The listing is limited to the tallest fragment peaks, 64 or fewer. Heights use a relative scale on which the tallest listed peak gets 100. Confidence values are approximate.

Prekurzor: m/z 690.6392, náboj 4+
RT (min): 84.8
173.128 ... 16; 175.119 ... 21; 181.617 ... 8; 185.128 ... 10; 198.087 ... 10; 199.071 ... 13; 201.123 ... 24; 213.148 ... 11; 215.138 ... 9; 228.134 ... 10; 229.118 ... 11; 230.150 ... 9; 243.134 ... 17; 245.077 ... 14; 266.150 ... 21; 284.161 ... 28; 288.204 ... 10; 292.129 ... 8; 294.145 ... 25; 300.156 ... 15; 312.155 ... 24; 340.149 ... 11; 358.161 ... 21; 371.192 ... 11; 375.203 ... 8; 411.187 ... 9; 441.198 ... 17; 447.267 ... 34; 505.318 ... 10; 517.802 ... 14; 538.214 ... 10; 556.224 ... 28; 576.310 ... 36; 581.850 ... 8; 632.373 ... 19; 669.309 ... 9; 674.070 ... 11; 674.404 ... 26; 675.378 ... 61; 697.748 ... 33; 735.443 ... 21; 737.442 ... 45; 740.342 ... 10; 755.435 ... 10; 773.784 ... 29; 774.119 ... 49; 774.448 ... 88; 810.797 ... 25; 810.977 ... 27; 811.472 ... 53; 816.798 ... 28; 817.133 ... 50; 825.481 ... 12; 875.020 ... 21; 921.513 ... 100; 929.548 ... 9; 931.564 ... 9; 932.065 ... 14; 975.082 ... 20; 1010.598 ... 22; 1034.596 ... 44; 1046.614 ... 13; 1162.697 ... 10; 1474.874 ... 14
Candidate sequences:
* (-17.03)-QSIEDLAASLKFPLTKLFVVEGSKR - 99%
Formula: C127H207N31O37; Monoisotopic mass: 2758.5269 Da; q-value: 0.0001; Taxon: Drosophila melanogaster; Stretches of unproven order: Q1-S2, P13-L14, G22-K24
Peak assignments: internal-SI-CO = 173.13, y1+ = 175.12, internal-LA = 185.13, b2+ = 199.07, internal-SI = 201.12, internal-LT = 215.14, internal-DL = 229.12, internal-TK = 230.15, internal-IE = 243.13, internal-ED = 245.08, a3+ = 284.16, b3-H2O+ = 294.15, internal-DLA = 300.16, b3+ = 312.16, internal-IED-H2O = 340.15, internal-IED = 358.16, internal-DLAA = 371.19, b4+ = 441.20, y4+ = 447.27, y9++ = 517.80, b5-H2O+ = 538.21, b5+ = 556.22, y5+ = 576.31, y10++ = 581.85, y11++ = 632.37, b6+ = 669.31, y18+++ = 674.07, y18+++ isotope = 674.40, y6+ = 675.38, y19+++ = 697.75, y20+++ = 735.44, y13++ = 737.44, b7+ = 740.34, y21+++ = 773.78, y21+++ isotope = 774.12, y7+ = 774.45, y14++ = 810.98, y14++ isotope = 811.47, y22+++ = 816.80, y22+++ isotope = 817.13, y15++ = 875.02, y8+ = 921.51, y16++ = 931.56, y16++ isotope = 932.07, y17++ = 975.08, y18++ = 1010.60, y9+ = 1034.60, y10+ = 1162.70

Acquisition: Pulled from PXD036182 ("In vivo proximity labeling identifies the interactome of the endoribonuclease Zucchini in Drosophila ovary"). Taxonomy: Drosophila melanogaster. Experimental condition: material: ovary; genotype: transgenic Zucchini-TurboID; treatment: bait: Zucchini-TurboID; extract: streptavidin-enriched biotinylated peptides. The proteins underwent trypsin digestion. Fragmentation was carried out by HCD, with Orbitrap Eclipse as the instrument.